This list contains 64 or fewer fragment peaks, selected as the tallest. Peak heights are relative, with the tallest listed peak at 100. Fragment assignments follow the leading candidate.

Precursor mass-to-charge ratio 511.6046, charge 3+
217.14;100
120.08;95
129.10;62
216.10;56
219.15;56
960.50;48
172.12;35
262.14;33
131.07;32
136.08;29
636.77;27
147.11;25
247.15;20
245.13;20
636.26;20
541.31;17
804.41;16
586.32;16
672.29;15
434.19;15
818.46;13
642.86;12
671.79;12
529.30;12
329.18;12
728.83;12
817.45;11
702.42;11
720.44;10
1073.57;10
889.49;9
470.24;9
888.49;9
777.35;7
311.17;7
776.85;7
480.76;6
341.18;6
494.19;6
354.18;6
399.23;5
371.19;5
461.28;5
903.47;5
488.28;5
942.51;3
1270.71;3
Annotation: 147.11 [y1 +K]; 262.14 [y2 +D]; 434.19 [y4 +GD]; 804.41 [y7 +ELK]; 903.47 [y8 +V]; 960.50 [y9 +G]; 480.76 [y9++]; 1073.57 [y10 +I]; 245.13 [b2 +ML]; 129.10 [y1-H2O]; 329.18 [y6-H2O++]; 942.51 [y9-H2O]; 541.31 [b10-H2O++]; 217.14 [a2]; 399.23 [internal IGVE]
Possible identities: {"MLTNIGVELKGDDK": 0.99}
Precursor error: +0.2 ppm | Intensity explained: 39% | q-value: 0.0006 | Neutral mass: 1531.792 Da

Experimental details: The sample was obtained from Plasmodium falciparum 3D7. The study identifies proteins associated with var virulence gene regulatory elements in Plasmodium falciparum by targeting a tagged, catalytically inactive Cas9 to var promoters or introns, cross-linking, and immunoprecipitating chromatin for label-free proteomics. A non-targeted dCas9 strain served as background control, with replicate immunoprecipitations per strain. Experimental condition: strain: 3D7. The digestion used trypsin. How were the spectra acquired? On Q Exactive HF-X, using HCD.